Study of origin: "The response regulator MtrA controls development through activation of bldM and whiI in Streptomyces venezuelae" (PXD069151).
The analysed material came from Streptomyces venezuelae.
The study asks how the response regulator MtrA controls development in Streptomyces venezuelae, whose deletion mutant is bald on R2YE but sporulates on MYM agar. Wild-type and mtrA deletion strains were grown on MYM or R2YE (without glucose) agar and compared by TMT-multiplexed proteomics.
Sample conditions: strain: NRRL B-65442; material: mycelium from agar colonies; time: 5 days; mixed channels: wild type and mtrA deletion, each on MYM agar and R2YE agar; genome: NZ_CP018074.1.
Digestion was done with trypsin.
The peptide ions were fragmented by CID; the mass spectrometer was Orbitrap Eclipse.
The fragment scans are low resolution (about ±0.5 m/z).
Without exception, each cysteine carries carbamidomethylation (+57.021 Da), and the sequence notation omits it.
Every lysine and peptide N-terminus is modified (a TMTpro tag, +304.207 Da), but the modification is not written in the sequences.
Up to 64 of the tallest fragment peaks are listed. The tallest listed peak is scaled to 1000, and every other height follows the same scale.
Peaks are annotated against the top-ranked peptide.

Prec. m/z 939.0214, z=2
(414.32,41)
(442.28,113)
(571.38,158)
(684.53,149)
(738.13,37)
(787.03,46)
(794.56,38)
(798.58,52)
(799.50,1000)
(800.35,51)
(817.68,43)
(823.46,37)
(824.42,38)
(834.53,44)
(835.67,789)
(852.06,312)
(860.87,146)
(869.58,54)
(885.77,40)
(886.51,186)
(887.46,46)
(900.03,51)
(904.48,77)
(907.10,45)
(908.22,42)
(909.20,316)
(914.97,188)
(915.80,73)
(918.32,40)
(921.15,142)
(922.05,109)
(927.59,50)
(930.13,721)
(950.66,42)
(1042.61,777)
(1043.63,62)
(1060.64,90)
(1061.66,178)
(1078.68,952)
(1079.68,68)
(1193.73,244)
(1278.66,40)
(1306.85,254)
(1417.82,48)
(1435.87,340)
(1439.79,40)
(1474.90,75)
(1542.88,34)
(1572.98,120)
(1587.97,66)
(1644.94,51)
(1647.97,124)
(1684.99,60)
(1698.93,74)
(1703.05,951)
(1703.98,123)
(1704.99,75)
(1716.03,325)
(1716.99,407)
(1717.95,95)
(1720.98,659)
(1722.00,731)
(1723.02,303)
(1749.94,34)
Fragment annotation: [(835.67, "y4"), (950.66, "y5 +D"), (1078.68, "y6 +Q"), (1193.73, "y7 +D"), (1306.85, "y8 +I"), (1435.87, "y9 +E"), (442.28, "b1 +H"), (571.38, "b2 +E"), (684.53, "b3 +I"), (799.50, "b4 +D"), (927.59, "b5 +Q"), (1042.61, "b6 +D"), (1474.90, "b7 +K"), (738.13, "b7^2"), (1587.97, "b8 +I"), (794.56, "b8^2"), (1703.05, "b9 +D"), (852.06, "b9^2"), (817.68, "y4-18"), (1060.64, "y6-18"), (1061.66, "y6-17"), (1417.82, "y9-18"), (1684.99, "b9-18"), (414.32, "a1"), (930.13, "p-18^2"), (800.35, "b4 iso1"), (1043.63, "b6 iso1"), (1079.68, "y6 iso1"), (1703.98, "b9 iso1")]
Candidate: HEIDQDKIDR (prob. 99%)
Formula: C68[13C]14H135N19[15N]4O26; Theoretical neutral mass: 1876.0300 Da; Error: -0.9 ppm; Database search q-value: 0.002; Species: Streptomyces venezuelae; Residues whose order the peaks leave open: none